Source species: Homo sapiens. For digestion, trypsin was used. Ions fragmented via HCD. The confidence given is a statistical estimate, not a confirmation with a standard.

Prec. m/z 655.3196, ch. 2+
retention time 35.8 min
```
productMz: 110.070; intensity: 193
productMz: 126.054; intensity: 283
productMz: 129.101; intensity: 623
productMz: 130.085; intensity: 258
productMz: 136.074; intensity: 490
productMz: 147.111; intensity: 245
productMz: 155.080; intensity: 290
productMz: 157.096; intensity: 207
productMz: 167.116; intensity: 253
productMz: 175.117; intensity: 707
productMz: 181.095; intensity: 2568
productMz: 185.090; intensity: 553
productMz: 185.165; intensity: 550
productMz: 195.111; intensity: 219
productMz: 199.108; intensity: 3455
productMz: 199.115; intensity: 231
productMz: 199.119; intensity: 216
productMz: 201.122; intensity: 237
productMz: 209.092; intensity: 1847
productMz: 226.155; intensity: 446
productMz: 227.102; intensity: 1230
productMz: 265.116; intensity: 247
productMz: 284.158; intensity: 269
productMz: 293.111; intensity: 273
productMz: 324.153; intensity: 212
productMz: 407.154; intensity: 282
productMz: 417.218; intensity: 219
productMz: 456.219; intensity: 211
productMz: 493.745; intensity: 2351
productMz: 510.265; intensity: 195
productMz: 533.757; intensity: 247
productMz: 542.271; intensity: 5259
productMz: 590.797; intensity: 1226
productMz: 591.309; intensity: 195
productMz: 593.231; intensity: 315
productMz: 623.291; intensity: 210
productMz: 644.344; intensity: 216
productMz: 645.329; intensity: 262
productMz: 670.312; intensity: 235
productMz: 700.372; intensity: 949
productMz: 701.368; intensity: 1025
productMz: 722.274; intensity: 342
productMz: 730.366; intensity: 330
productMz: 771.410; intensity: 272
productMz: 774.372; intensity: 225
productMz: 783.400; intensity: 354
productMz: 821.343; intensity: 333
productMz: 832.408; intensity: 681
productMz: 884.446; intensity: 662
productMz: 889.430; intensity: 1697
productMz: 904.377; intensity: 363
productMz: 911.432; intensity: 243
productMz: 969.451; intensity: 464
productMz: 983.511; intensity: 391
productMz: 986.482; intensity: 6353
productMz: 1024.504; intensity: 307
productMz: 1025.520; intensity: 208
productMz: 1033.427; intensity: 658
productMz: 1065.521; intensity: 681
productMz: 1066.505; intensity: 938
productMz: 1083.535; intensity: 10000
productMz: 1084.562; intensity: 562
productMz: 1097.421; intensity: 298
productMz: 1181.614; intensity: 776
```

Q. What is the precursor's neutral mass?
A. Evaluating 2 × (m/z − 1.00728) gives 1308.625 Da.

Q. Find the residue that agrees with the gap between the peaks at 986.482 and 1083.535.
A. The gap is 97.053, which matches proline (P), residue mass 97.053.

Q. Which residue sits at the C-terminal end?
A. Arginine [R].

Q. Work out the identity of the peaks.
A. 175.117: y(1), 417.218: y(3), 644.344: y(5), 701.368: y(6), 832.408: y(7), 889.430: y(8), 986.482: y(9), 493.745: y(9)^2+, 1083.535: y(10), 542.271: y(10)^2+, 590.797: y(11)^2+, 227.102: b(2), 324.153: b(3), 969.451: y(9)-NH3, 1066.505: y(10)-NH3, 533.757: y(10)-NH3^2+, 209.092: b(2)-H2O, 199.108: a(2), 155.080: internal PG, 167.116: internal PP-CO, 195.111: internal PP

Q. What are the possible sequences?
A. (+42.01)-SPPPGMGLNQNR
Estimated confidence: confident, 99%

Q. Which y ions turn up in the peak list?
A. y1, y3, y5, y6, y7, y8, y9, y10 and y11.

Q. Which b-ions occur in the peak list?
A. b2 and b3.

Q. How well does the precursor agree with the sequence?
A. The theoretical m/z is 655.3195, which gives an error of +0.1 ppm.

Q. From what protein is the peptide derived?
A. Splicing factor, proline- and glutamine-rich (SFPQ, P23246), residues 33 to 44.